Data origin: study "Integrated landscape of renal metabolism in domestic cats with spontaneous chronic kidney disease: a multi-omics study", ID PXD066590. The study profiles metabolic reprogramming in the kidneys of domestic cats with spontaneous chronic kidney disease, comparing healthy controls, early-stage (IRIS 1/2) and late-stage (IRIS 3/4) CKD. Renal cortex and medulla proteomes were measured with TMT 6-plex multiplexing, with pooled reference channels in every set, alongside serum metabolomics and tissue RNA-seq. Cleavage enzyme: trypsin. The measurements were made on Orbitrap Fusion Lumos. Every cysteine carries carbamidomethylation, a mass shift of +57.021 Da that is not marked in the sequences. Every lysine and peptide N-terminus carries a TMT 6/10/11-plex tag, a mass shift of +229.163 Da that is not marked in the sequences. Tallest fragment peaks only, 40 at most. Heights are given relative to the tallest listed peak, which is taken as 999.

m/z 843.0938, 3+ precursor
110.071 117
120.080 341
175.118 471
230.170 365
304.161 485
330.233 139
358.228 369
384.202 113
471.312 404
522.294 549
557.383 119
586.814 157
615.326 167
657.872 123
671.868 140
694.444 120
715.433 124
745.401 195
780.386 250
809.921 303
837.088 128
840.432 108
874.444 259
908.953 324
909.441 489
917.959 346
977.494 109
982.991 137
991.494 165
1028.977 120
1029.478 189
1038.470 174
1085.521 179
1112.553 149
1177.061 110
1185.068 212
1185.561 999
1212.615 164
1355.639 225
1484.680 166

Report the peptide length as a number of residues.
A total of 19 residues.

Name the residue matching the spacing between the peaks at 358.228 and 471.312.
Between the peaks lies a gap of 113.084, matching leucine or isoleucine (L/I), for which the residue mass is 113.084.

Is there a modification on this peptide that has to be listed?
No, nothing to report.

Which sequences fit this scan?
QLPFRGDEGIFEESFIEER (very high, 99%)

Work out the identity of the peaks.
120.080 [imm F]; 175.118 [y_1]; 230.170 [intact tag]; 304.161 [y_2]; 330.233 [a_1]; 358.228 [b_1]; 471.312 [b_2]; 522.294 [b_7++]; 586.814 [b_8++]; 615.326 [b_9++]; 671.868 [b_10++]; 715.433 [b_4]; 745.401 [b_11++]; 780.386 [y_6]; 809.921 [b_12++]; 837.088 [parent-H2O+++]; 874.444 [b_13++]; 908.953 [b_14-H2O++]; 917.959 [b_14++]; 991.494 [b_15++]; 1028.977 [y_17++]; 1029.478 [y_17++ isotope]; 1038.470 [y_8]; 1085.521 [y_18++]; 1112.553 [b_17++]; 1212.615 [b_9-NH3]; 1355.639 [y_11]; 1484.680 [y_12]

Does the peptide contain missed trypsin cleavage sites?
Missed sites: 1, after R5.

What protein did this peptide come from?
PX domain-containing protein (SNX12, A0ABI7WV40), residues 193 to 211.

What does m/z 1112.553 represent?
The ion b_17++ gives the peak at m/z 1112.553; it corresponds to the first 17 residues (QLPFRGDEGIFEESFIE), charge 2+.

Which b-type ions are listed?
b1, b2, b4, b7, b8, b9, b10, b11, b12, b13, b14, b15 and b17.